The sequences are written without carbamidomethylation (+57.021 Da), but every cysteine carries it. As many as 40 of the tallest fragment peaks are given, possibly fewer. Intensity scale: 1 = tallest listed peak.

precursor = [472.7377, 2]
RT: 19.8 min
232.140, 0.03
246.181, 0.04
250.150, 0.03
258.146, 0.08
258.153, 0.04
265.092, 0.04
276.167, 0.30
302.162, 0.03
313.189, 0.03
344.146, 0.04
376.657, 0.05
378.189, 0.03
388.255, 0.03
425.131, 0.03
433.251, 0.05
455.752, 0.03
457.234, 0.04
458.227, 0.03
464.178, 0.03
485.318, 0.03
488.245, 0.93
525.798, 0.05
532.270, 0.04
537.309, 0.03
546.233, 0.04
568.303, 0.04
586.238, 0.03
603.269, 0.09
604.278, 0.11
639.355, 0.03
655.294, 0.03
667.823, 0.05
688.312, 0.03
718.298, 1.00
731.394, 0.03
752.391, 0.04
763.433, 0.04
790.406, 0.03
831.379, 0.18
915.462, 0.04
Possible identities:
#1 LIDDPDTR: firm
Modifications: none; Formula: C39H65N11O16; Monoisotopic mass: 943.4611 Da; Precursor error: -0.2 ppm; Protein: Hpt domain-containing protein (CCNA_01278, A0A0H3C6Y4); Residues: 105-112; Protein's organism: Caulobacter vibrioides; Stretches of unproven order: P5-D6, T7-R8
Annotated peaks: y2-H2O at 258.15; y2 at 276.17; int. IDD at 344.15; b4 at 457.23; y4 at 488.25; y5-NH3 at 586.24; y5 at 603.27; y6 at 718.30; y7 at 831.38

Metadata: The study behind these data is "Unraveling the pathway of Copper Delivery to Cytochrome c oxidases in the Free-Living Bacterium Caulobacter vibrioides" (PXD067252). The origin of the sample is Caulobacter vibrioides NA1000. Sample details: strain: NA1000; material: whole cells. The proteins were cleaved with trypsin. Acquisition instrument: timsTOF Pro.